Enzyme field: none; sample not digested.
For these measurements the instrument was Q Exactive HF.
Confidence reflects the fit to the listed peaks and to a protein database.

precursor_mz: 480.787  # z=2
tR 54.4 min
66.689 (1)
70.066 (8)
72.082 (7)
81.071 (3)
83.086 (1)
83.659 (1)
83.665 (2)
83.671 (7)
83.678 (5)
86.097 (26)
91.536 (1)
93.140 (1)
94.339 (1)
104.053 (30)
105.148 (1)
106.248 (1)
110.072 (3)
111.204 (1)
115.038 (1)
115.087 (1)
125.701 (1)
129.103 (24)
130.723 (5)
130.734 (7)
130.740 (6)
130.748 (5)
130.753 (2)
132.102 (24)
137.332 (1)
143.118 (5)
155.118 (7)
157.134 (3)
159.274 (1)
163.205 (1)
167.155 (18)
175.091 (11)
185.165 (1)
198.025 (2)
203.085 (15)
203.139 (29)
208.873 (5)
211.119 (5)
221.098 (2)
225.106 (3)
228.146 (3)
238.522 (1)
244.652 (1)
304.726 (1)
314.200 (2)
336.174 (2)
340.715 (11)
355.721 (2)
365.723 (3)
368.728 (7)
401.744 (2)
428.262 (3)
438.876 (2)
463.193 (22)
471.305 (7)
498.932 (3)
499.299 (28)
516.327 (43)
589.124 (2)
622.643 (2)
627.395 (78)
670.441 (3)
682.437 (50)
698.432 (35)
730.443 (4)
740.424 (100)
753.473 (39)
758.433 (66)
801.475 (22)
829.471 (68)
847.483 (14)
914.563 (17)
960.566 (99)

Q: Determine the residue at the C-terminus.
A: L/I, that is, leucine or isoleucine.

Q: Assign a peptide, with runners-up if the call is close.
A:
1. ARLSAKMAL	secure, 99%

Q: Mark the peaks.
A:
immonium L/I: 86.10
immonium M: 104.05
y1: 132.10
int. MA-CO: 175.09
int. MA: 203.09
y2: 203.14
b2-NH3: 211.12
b2: 228.15
b6++: 314.20
b4: 428.26
a5: 471.31
b5: 499.30
b6: 627.40
a7: 730.44
b7-H2O: 740.42
b7: 758.43
a8: 801.48
b8: 829.47
precursor: 960.57

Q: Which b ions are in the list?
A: b2, b4, b5, b6, b7 and b8.

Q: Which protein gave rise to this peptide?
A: Phospholipid transfer protein (PLTP, P55058), residues 371 to 379.

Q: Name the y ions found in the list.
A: y1 and y2.

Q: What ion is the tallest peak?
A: You are looking at b7-H2O at m/z 740.424, which corresponds to the first 7 residues (ARLSAKM), charge 1+ after loss of water.